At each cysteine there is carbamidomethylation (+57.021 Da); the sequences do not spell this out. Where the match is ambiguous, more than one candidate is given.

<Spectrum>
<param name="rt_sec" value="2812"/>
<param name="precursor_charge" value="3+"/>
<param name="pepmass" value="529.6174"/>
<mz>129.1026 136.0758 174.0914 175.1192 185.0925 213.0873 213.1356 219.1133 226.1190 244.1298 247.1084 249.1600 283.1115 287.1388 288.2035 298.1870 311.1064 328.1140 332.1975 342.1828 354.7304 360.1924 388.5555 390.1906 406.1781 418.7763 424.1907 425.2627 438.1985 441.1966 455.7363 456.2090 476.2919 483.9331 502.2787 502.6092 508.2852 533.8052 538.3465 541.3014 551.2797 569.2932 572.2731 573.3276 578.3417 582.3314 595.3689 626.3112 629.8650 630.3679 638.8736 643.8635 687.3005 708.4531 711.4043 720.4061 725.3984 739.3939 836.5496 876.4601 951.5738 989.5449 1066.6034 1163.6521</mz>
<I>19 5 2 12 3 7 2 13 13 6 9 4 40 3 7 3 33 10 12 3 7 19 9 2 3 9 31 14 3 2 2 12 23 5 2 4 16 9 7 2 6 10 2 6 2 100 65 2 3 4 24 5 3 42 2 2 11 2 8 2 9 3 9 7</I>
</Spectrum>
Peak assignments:
175.1192	y1
288.2035	y2
425.2627	y3
213.1356	y3++
538.3465	y4
595.3689	y5
298.1870	y5++
708.4531	y6
354.7304	y6++
836.5496	y7
418.7763	y7++
951.5738	y8
476.2919	y8++
1066.6034	y9
533.8052	y9++
1163.6521	y10
582.3314	y10++
388.5555	y10+++
638.8736	y11++
720.4061	y12++
311.1064	b2
424.1907	b3
578.3417	y5-NH3
573.3276	y10-H2O++
629.8650	y11-H2O++
711.4043	y12-H2O++
247.1084	b2-CH4SO
360.1924	b3-CH4SO
406.1781	b3-H2O
572.2731	b5-CH4SO
687.3005	b6-CH4SO
283.1115	a2
508.2852	parent-CH4SO+++
185.0925	int PD-CO
213.0873	int PD
244.1298	int DK
328.1140	int PDD
441.1966	int LPDD
456.2090	int PDDK
569.2932	int PDDKL
626.3112	int PDDKLG
136.0758	imm(Y)
630.3679	y11-H2O++ M+1
Candidates:
* M[Oxidation]YLPDDKLGLHLR (confidence 0.99)
PTMs: oxidation on M1
Formula: C71H115N19O20S
Mass error: +1.1 ppm
Explained intensity: 83%
Protein: Sucrase-isomaltase, intestinal (si, A0AC58HWA7)
Location: 767-779
Observed mass: 1585.830 Da
Order taken from the database: none

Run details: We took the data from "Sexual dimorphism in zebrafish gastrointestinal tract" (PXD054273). The sample was obtained from Danio rerio. Sample conditions: material: gastrointestinal tract. Protease for the digest: trypsin. Instrument: Q Exactive HF; fragmentation: HCD.